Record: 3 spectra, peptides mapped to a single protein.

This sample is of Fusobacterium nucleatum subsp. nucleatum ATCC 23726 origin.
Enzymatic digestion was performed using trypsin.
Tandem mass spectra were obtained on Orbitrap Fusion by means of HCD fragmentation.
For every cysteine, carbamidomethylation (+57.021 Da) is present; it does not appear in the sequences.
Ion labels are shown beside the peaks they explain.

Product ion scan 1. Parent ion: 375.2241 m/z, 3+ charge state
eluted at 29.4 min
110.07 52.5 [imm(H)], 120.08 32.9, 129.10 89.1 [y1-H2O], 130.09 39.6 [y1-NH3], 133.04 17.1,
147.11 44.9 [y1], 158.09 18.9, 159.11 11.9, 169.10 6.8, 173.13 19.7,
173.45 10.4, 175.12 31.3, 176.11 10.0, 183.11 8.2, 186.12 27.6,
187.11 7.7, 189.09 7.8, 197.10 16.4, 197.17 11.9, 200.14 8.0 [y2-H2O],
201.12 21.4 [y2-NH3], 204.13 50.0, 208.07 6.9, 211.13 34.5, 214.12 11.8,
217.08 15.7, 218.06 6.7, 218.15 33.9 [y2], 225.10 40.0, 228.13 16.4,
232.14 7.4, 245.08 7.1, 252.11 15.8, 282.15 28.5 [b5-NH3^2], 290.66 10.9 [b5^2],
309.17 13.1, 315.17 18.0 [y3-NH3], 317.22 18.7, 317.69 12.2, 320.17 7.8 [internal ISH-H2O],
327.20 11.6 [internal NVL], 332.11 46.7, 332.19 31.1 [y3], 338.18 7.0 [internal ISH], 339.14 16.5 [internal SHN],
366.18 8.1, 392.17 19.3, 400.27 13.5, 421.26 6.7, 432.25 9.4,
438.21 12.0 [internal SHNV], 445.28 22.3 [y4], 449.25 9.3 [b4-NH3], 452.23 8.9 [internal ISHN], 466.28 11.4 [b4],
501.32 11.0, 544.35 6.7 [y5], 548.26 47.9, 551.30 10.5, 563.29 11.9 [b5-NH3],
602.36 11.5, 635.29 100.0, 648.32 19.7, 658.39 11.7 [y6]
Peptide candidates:
#1 KISHNVLNAK: high, 99%

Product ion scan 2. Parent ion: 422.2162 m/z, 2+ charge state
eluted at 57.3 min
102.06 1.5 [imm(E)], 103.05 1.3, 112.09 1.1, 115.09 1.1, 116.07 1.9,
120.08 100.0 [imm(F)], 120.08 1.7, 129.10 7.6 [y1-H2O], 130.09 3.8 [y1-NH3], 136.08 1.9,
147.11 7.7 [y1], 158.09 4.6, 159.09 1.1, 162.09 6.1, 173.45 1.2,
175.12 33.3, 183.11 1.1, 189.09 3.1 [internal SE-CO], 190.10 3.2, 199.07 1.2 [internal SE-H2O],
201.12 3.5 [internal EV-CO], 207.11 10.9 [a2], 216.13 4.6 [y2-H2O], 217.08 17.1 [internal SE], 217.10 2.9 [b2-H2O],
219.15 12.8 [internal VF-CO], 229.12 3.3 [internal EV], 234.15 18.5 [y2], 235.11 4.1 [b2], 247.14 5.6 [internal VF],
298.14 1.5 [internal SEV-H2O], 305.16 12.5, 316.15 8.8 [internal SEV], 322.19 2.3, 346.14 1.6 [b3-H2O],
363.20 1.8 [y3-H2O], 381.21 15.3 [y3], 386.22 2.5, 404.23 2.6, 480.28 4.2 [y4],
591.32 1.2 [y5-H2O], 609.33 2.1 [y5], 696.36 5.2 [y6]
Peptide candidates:
#1 FSEVFSK: high, 99%

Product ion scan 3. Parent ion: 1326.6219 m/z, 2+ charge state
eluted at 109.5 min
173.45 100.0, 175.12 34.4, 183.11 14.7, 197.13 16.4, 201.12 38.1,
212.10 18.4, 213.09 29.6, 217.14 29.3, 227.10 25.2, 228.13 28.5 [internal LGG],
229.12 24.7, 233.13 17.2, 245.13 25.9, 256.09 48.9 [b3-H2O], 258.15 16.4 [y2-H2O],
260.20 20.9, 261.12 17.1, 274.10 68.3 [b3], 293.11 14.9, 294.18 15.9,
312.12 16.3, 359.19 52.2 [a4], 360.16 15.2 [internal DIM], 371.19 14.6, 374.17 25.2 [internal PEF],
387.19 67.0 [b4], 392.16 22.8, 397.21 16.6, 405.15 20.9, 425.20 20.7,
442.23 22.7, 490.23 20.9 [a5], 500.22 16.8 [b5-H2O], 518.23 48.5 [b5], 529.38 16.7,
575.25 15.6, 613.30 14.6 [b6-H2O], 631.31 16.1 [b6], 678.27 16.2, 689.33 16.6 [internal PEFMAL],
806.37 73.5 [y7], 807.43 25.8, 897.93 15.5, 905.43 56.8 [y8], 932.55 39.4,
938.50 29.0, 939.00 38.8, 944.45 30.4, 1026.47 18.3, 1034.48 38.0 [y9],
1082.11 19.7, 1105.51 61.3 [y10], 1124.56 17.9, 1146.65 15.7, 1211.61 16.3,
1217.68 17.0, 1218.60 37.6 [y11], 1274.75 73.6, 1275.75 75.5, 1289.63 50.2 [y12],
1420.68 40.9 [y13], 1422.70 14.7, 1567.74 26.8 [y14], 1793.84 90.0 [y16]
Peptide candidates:
#1 GTDIMLGGNPEFMALAEVGSRDDEK: high, 99%

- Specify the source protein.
  Protein translocase subunit SecA (secA, D5RFL2).

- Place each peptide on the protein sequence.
  KISHNVLNAK (478-487), GTDIMLGGNPEFMALAEVGSRDDEK (515-539), FSEVFSK (540-546).

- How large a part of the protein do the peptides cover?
  Sequence coverage is 5% (42 of 869 residues).